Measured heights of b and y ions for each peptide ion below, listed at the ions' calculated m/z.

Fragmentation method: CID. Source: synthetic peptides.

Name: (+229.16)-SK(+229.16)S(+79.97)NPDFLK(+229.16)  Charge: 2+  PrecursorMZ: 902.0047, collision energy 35
mass:317.20 height:2 ann:b1; mass:376.28 height:25 ann:y1; mass:489.36 height:7 ann:y2; mass:526.78 height:2 ann:b5 2+; mass:584.29 height:2 ann:b6 2+; mass:636.43 height:86 ann:y3; mass:674.46 height:10 ann:b2; mass:714.37 height:100 ann:b8 2+
mass:743.91 height:45 ann:y8 2+; mass:751.46 height:3 ann:y4; mass:841.46 height:4 ann:b3; mass:848.51 height:33 ann:y5; mass:955.50 height:8 ann:b4; mass:962.55 height:36 ann:y6; mass:1052.55 height:2 ann:b5; mass:1129.55 height:5 ann:y7
mass:1167.58 height:42 ann:b6; mass:1314.65 height:3 ann:b7; mass:1427.73 height:8 ann:b8

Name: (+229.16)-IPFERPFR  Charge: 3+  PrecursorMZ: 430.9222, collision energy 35
mass:175.12 height:35 ann:y1; mass:210.12 height:2 ann:y3 2+; mass:288.17 height:19 ann:y4 2+; mass:322.19 height:3 ann:y2; mass:343.25 height:36 ann:b1; mass:352.70 height:4 ann:y5 2+; mass:419.24 height:29 ann:y3; mass:426.23 height:2 ann:y6 2+
mass:436.76 height:2 ann:b5 2+; mass:440.31 height:1 ann:b2; mass:474.76 height:19 ann:y7 2+; mass:558.82 height:100 ann:b7 2+; mass:575.34 height:2 ann:y4; mass:587.38 height:12 ann:b3; mass:704.38 height:4 ann:y5; mass:716.42 height:12 ann:b4

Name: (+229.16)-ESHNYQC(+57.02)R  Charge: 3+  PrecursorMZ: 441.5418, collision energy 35
mass:175.12 height:4 ann:y1; mass:292.16 height:59 ann:b3 2+; mass:313.64 height:5 ann:y4 2+; mass:335.15 height:22 ann:y2; mass:349.18 height:100 ann:b4 2+; mass:359.21 height:31 ann:b1; mass:370.66 height:10 ann:y5 2+; mass:430.71 height:43 ann:b5 2+
mass:446.24 height:20 ann:b2; mass:463.21 height:52 ann:y3; mass:482.71 height:31 ann:y7 2+; mass:494.74 height:11 ann:b6 2+; mass:574.75 height:5 ann:b7 2+; mass:583.30 height:49 ann:b3; mass:626.27 height:65 ann:y4; mass:697.35 height:3 ann:b4
mass:740.31 height:44 ann:y5; mass:860.41 height:1 ann:b5

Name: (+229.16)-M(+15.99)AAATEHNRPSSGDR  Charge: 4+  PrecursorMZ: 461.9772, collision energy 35
mass:175.12 height:5 ann:y1; mass:342.50 height:26 ann:y9 3+; mass:377.21 height:2 ann:b1; mass:387.70 height:5 ann:y7 2+; mass:409.87 height:2 ann:b9 3+; mass:419.20 height:14 ann:y11 3+; mass:442.23 height:100 ann:b10 3+; mass:442.88 height:7 ann:y12 3+
mass:444.72 height:21 ann:y8 2+; mass:448.24 height:14 ann:b2; mass:479.24 height:2 ann:b7 2+; mass:513.25 height:26 ann:y9 2+; mass:519.28 height:10 ann:b3; mass:536.26 height:7 ann:b8 2+; mass:557.60 height:12 ann:b14 3+; mass:577.77 height:10 ann:y10 2+
mass:590.32 height:10 ann:b4; mass:618.28 height:2 ann:y6; mass:628.29 height:19 ann:y11 2+; mass:663.81 height:17 ann:y12 2+; mass:820.41 height:2 ann:b6

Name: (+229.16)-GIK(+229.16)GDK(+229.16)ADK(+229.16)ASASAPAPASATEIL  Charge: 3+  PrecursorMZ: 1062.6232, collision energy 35
mass:465.29 height:11 ann:b5 2+; mass:643.92 height:4 ann:b6 2+; mass:679.44 height:4 ann:b7 2+; mass:736.96 height:71 ann:b8 2+; mass:757.53 height:4 ann:b3; mass:801.44 height:14 ann:y8; mass:915.58 height:14 ann:b9 2+; mass:929.58 height:39 ann:b5
mass:951.10 height:14 ann:b10 2+; mass:969.53 height:25 ann:y10; mass:994.62 height:11 ann:b11 2+; mass:1030.14 height:43 ann:b12 2+; mass:1040.56 height:21 ann:y11; mass:1073.65 height:14 ann:b13 2+; mass:1109.17 height:100 ann:b14 2+; mass:1129.14 height:21 ann:y19 2+
mass:1157.70 height:7 ann:b15 2+; mass:1193.22 height:86 ann:b16 2+; mass:1277.26 height:21 ann:b18 2+; mass:1320.78 height:7 ann:b19 2+; mass:1356.70 height:18 ann:y15; mass:1357.88 height:7 ann:b7; mass:1393.80 height:7 ann:y22 2+; mass:1406.82 height:7 ann:b21 2+
mass:1450.34 height:7 ann:y23 2+; mass:1471.34 height:18 ann:b22 2+; mass:1472.90 height:18 ann:b8; mass:1713.96 height:7 ann:y16

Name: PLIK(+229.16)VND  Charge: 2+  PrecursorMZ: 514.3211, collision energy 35
mass:211.14 height:34 ann:b2; mass:248.09 height:15 ann:y2; mass:324.23 height:21 ann:b3; mass:341.25 height:82 ann:b4 2+; mass:347.16 height:14 ann:y3; mass:352.71 height:3 ann:y4 2+; mass:390.78 height:100 ann:b5 2+; mass:409.25 height:15 ann:y5 2+
mass:447.80 height:69 ann:b6 2+; mass:465.79 height:11 ann:y6 2+; mass:681.49 height:55 ann:b4; mass:704.41 height:63 ann:y4; mass:780.55 height:43 ann:b5; mass:817.50 height:71 ann:y5; mass:930.58 height:4 ann:y6

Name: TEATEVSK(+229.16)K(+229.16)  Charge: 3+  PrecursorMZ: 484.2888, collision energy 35
mass:231.10 height:20 ann:b2; mass:302.13 height:8 ann:b3; mass:367.27 height:12 ann:y2 2+; mass:376.28 height:35 ann:y1; mass:403.18 height:6 ann:b4; mass:410.79 height:74 ann:y3 2+; mass:460.32 height:48 ann:y4 2+; mass:524.84 height:20 ann:y5 2+
mass:532.22 height:6 ann:b5; mass:538.30 height:18 ann:b8 2+; mass:575.37 height:23 ann:y6 2+; mass:610.88 height:100 ann:y7 2+; mass:631.29 height:9 ann:b6; mass:675.41 height:2 ann:y8 2+; mass:718.33 height:2 ann:b7

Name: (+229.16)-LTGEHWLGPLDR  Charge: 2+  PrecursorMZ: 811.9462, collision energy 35
mass:290.15 height:4 ann:y2; mass:343.25 height:34 ann:b1; mass:444.30 height:21 ann:b2; mass:477.26 height:16 ann:b6 2+; mass:497.27 height:14 ann:y8 2+; mass:500.28 height:20 ann:y4; mass:501.32 height:18 ann:b3; mass:533.80 height:11 ann:b7 2+
mass:557.30 height:75 ann:y5; mass:561.79 height:9 ann:y9 2+; mass:562.31 height:14 ann:b8 2+; mass:590.30 height:2 ann:y10 2+; mass:610.83 height:16 ann:b9 2+; mass:630.37 height:96 ann:b4; mass:640.82 height:16 ann:y11 2+; mass:667.38 height:21 ann:b10 2+
mass:670.39 height:41 ann:y6; mass:724.89 height:30 ann:b11 2+; mass:767.42 height:80 ann:b5; mass:856.47 height:54 ann:y7; mass:953.50 height:66 ann:b6; mass:993.53 height:100 ann:y8; mass:1066.59 height:88 ann:b7; mass:1122.57 height:16 ann:y9
mass:1123.61 height:38 ann:b8; mass:1179.59 height:38 ann:y10; mass:1220.66 height:9 ann:b9; mass:1280.64 height:71 ann:y11; mass:1333.75 height:11 ann:b10; mass:1448.77 height:100 ann:b11

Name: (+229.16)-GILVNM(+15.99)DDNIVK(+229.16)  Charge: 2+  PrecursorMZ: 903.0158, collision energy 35
mass:376.28 height:56 ann:y1; mass:400.28 height:22 ann:b2; mass:475.34 height:22 ann:y2; mass:513.36 height:44 ann:b3; mass:612.43 height:44 ann:b4; mass:702.47 height:100 ann:y4; mass:703.38 height:33 ann:y10 2+; mass:726.47 height:22 ann:b5
mass:817.50 height:56 ann:y5; mass:988.53 height:22 ann:b7; mass:1103.56 height:56 ann:b8; mass:1193.60 height:22 ann:y8; mass:1292.67 height:11 ann:y9; mass:1330.69 height:11 ann:b10; mass:1405.76 height:11 ann:y10; mass:1429.76 height:33 ann:b11